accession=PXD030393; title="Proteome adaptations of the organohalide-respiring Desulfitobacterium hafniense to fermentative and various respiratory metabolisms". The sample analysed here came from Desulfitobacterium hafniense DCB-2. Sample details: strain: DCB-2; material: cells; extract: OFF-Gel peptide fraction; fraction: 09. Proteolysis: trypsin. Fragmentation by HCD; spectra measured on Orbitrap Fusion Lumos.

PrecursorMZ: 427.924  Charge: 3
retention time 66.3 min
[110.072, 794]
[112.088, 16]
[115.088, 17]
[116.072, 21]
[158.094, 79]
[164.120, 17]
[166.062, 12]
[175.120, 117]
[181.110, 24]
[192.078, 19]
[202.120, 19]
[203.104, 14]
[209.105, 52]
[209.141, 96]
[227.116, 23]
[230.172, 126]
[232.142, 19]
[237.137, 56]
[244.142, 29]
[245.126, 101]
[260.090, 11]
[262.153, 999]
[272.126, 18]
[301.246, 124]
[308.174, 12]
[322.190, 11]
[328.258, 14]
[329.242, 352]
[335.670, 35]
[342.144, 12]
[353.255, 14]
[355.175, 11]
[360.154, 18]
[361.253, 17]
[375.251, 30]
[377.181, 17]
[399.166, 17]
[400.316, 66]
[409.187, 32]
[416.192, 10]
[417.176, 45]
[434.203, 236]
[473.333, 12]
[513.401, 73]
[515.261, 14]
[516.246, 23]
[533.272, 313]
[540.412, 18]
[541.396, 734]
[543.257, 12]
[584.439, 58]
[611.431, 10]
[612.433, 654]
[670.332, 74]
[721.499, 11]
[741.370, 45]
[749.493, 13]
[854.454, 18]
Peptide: (+229.16)-VVLAHVGDSR
Match confidence: 99%
Chemical formula: C53[13C]4H97N16[15N]O16 | Theoretical neutral mass: 1280.7404 Da | Backbone bonds with an ion: 9 of 9 | Source protein: Protein serine/threonine phosphatase (Dhaf_3847, B8FS75) | Residues: 109-118 | Organism: Desulfitobacterium hafniense
Annotation:
| m/z | ion |
|---|---|
| 110.072 | immonium H |
| 112.088 | immonium R-NH3 |
| 158.094 | y1-NH3 |
| 175.120 | y1 |
| 181.110 | internal AH-CO |
| 209.105 | internal AH |
| 209.141 | internal HV-CO |
| 230.172 | whole tag |
| 237.137 | internal HV |
| 244.142 | y2-H2O |
| 245.126 | y2-NH3 |
| 260.090 | internal GDS |
| 262.153 | y2 |
| 272.126 | internal VGD |
| 301.246 | a1 |
| 308.174 | internal AHV |
| 322.190 | internal LAH |
| 329.242 | b1 |
| 335.670 | y6++ |
| 360.154 | y3-NH3 |
| 375.251 | b5++ |
| 377.181 | y3 |
| 400.316 | a2 |
| 409.187 | internal HVGD |
| 416.192 | y4-H2O |
| 417.176 | y4-NH3 |
| 434.203 | y4 |
| 513.401 | a3 |
| 515.261 | y5-H2O |
| 516.246 | y5-NH3 |
| 533.272 | y5 |
| 541.396 | b3 |
| 584.439 | a4 |
| 612.433 | b4 |
| 670.332 | y6 |
| 721.499 | a5 |
| 741.370 | y7 |
| 749.493 | b5 |
| 854.454 | y8 |